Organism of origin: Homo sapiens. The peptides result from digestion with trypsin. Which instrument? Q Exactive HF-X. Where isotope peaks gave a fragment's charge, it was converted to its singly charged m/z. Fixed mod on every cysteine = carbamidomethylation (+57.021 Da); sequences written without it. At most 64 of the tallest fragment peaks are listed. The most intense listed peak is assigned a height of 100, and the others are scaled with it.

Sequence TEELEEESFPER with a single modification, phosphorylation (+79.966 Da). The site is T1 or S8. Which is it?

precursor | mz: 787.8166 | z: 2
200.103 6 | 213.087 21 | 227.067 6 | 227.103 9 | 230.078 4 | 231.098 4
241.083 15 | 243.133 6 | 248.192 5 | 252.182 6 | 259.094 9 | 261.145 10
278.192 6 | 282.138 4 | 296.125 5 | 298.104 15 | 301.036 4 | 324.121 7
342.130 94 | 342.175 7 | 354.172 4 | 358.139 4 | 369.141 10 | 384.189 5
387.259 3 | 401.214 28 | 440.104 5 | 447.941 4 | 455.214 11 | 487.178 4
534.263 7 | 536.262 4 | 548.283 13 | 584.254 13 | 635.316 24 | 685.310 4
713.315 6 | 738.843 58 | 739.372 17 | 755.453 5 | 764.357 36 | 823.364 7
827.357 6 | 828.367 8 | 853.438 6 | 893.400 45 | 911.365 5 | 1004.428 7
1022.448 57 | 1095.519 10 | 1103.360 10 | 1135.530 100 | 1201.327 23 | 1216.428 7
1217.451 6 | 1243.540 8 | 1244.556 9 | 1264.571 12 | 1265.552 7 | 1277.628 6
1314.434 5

Localized to T1: T(ph)EELEEESFPER. For y7 at 893.400, y8 at 1022.448 and y9 at 1135.530, T1 gives a match and placement on S8 gives none.

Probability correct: 99%
Identified fragments:
| m/z | ion |
|---|---|
| 213.09 | b2-H3PO4 |
| 227.10 | int. PE |
| 231.10 | int. EE-CO |
| 241.08 | int. EE-H2O |
| 243.13 | int. EL |
| 259.09 | int. EE |
| 342.13 | b3-H3PO4 |
| 384.19 | y3-NH3 |
| 401.21 | y3 |
| 440.10 | b3 |
| 455.21 | b4-H3PO4 |
| 548.28 | y4 |
| 584.25 | b5-H3PO4 |
| 635.32 | y5 |
| 764.36 | y6 |
| 893.40 | y7 |
| 1004.43 | y8-H2O |
| 1022.45 | y8 |
| 1135.53 | y9 |
| 1264.57 | y10 |